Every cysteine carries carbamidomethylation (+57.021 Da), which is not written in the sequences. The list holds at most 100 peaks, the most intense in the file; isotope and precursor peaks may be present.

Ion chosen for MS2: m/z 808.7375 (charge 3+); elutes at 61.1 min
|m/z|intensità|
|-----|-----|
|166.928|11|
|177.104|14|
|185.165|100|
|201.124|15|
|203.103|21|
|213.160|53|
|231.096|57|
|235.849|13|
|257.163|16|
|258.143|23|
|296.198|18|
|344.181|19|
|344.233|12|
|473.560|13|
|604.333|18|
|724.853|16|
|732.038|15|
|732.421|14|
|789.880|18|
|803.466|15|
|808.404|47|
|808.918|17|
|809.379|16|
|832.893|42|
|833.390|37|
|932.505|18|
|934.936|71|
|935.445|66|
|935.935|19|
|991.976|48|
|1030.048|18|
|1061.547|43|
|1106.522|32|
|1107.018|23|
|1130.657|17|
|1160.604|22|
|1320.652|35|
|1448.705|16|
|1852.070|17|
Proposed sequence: IVTELGFSEQCVEEAKDTIQK [very high, 99%]
Formula: C104H170N26O38S | Calculated mass: 2423.1890 Da | Precursor error: +0.7 ppm | Intensity explained: 73% | Bonds covered: 11 of 20 | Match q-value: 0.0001 | Source protein: Succinate--CoA ligase [ADP-forming] subunit beta, mitochondrial (ASPBRDRAFT_165149, A0A1L9UZ11) | Organism: Aspergillus brasiliensis
Peak labels: a2 at 185.165, int(VT) at 201.124, int(TE-CO) at 203.103, b2 at 213.160, int(TE) at 231.096, y2-H2O at 257.163, y2-NH3 at 258.143, b3-H2O at 296.198, int(TEL) at 344.181, y5 at 604.333, y12++ at 724.853, y6 at 732.421, y7 at 803.466, y14++ at 832.893, y14++ M+1 at 833.390, y8 at 932.505, y16++ at 934.936, y16++ M+1 at 935.445, y9 at 1061.547, y19++ at 1106.522, y19++ M+1 at 1107.018, y10 at 1160.604, y11 at 1320.652, y12 at 1448.705

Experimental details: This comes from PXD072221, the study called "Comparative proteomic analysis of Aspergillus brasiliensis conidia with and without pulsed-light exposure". Sample: Aspergillus brasiliensis CBS 101740. Recorded for this sample: strain: CBS 101740; material: conidia; treatment: untreated control; dose: 0 J/cm2. The digesting enzyme was trypsin. Measured on Q Exactive HF.